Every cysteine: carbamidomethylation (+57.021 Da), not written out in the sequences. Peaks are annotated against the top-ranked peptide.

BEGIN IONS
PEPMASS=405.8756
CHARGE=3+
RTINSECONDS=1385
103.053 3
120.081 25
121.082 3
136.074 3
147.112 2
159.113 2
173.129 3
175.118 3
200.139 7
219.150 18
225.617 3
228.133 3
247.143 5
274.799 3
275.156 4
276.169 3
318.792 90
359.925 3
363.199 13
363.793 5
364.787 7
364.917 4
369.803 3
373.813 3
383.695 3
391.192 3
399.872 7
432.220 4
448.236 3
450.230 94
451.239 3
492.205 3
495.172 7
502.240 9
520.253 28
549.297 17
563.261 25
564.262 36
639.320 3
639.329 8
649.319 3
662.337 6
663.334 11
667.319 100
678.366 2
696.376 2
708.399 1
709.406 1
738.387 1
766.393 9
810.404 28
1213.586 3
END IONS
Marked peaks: 175.118 y1 +R; 276.169 y2 +T; 363.199 y3 +S; 450.230 y4 +S; 225.617 y4^2; 549.297 y5 +V; 275.156 y5^2; 696.376 y6 +F; 520.253 b4; 667.319 b5 +F; 766.393 b6 +V; 383.695 b6^2; 432.220 y4-H2O; 678.366 y6-H2O; 502.240 b4-H2O; 649.319 b5-H2O; 639.329 a5; 399.872 precursor-H2O^3; 219.150 FV-CO internal; 247.143 FV internal; 120.081 imm F
First choice: RFESFVSSTR, probability 0.99
Modified residues: none
Formula: C53H82N16O17
Cleavages seen: 6 of 9
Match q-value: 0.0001
Protein: Proteasome subunit alpha type (CEY00_Acc23636, A0A2R6PZT6)
Species: Actinidia chinensis

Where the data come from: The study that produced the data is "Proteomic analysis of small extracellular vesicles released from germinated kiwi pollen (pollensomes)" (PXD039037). The sample under study is from Actinidia chinensis. Sample details: material: extracellular vesicles from pollen; treatment: germinated pollen; medium: germination medium (10% sucrose, boric acid, calcium nitrate). The protease here was trypsin. The data come from TripleTOF 6600.